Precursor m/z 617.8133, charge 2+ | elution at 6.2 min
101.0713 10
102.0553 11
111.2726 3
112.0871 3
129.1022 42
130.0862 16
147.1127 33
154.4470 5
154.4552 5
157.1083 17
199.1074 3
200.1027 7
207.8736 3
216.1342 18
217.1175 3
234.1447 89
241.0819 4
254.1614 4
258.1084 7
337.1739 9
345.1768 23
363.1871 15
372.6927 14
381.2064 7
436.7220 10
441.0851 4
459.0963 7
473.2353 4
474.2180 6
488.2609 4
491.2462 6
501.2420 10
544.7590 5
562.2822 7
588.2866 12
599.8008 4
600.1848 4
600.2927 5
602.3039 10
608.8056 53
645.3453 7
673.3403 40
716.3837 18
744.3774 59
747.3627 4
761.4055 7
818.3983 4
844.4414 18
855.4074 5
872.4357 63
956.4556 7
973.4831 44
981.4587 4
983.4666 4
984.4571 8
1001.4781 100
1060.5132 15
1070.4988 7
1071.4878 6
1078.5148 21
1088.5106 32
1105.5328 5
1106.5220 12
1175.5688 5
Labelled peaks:
y1 +K 147.11
y2 +S 234.14
y3 +E 363.19
y4 +Q 491.25
y5 +A 562.28
y8 +GGA 747.36
y9 +A 818.40
y10 +Y 981.46
y11 +P 1078.51
b2 +RP 254.16
b4 +YA 488.26
b6 +GG 602.30
b7 +A 673.34
b7^2 337.17
b8 +A 744.38
b8^2 372.69
b9 +Q 872.44
b9^2 436.72
b10 +E 1001.48
b10^2 501.24
b11 +S 1088.51
b11^2 544.76
y1-H2O 129.10
y1-NH3 130.09
y2-H2O 216.13
y2-NH3 217.12
y3-H2O 345.18
y4-H2O 473.24
y4-NH3 474.22
y11-H2O 1060.51
b9-NH3 855.41
b10-H2O 983.47
b10-NH3 984.46
b11-H2O 1070.50
b11-NH3 1071.49
a7 645.35
a8 716.38
a9 844.44
a10 973.48
precursor-H2O^2 608.81
int(AQ) 200.10
int(QE) 258.11
imm(Q) 101.07
imm(E) 102.06
imm(R-NH3) 112.09
Rank 1: RPYAGGAAQESK
Match confidence: confident, 99%
Modified residues: none | Molecular formula: C52H83N17O18 | Theoretical neutral mass: 1233.6102 Da | Precursor error: +1.5 ppm | Explained intensity: 88% | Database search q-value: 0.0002 | Protein: Isoform 2 of Very long-chain specific acyl-CoA dehydrogenase, mitochondrial (ACADVL, P49748-2) | Position in protein: 38-49 | Protein's organism: Homo sapiens | Neutral mass: 1233.612 Da | Order not fixed by the main ion series: none

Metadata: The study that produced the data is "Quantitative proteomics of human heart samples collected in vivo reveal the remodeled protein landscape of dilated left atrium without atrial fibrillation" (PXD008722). The biological source of the sample is Homo sapiens. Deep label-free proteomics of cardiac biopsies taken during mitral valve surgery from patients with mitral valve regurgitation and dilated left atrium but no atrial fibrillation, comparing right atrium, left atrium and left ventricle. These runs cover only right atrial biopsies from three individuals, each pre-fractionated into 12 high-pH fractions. Recorded for this sample: material: right atrium biopsy; clinical group: mitral valve regurgitation; fraction: 7. The sample was digested using trypsin. MS2 spectra: HCD, acquired on Q Exactive.